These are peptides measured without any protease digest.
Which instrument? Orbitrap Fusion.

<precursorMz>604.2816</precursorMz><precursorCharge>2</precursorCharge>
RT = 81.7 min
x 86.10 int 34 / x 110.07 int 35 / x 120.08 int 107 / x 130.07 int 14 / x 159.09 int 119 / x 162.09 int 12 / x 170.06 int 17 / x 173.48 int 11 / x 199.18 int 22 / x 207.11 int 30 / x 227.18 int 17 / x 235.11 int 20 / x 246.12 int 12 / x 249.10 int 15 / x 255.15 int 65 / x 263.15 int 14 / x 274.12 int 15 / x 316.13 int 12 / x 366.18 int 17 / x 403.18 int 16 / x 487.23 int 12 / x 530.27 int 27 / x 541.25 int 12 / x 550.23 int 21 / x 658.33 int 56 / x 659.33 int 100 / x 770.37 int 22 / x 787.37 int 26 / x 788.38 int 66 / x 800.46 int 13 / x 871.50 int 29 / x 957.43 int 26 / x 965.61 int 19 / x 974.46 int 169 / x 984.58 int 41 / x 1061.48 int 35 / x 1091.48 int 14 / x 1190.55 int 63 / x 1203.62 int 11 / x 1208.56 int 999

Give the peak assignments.
  159.09 immonium W
  120.08 immonium F
  255.15 y2
  658.33 y6
  110.07 immonium H
  207.11 a2
  530.27 y4
  787.37 y7
  550.23 b4
  235.11 b2
  366.18 y3-NH3
  403.18 b3-H2O
  487.23 y8^2+

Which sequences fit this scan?
FSWEGAFQHV (0.99)

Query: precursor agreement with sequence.
A theoretical m/z of 604.2802 puts the error at +2.3 ppm.

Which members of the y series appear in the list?
y2, y4, y6, y7 and y8.

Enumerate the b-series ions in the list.
b2 and b4.